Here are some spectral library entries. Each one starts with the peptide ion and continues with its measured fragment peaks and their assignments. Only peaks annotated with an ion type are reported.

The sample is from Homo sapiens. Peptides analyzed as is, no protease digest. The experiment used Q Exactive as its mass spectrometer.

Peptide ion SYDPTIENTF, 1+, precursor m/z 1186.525
86.0966 = 788 Imm-L/I
136.0752 = 300 Imm-Y
223.1068 = 297 a2+
249.1226 = 185 y2-H2O+
251.1016 = 277 b2+
267.1332 = 170 y2+
294.1805 = 792 PTI-H2O internal
296.1233 = 999 DPT-H2O internal
312.1898 = 337 PTI internal
314.1343 = 545 DPT internal
363.1651 = 168 y3-H2O+
366.1285 = 893 b3+
441.2341 = 573 PTIE internal
546.2188 = 453 b5-H2O+
555.2772 = 154 PTIEN internal
564.2289 = 330 b5+
659.3031 = 346 b6-H2O+
677.3145 = 191 b6+
Match confidence: 99%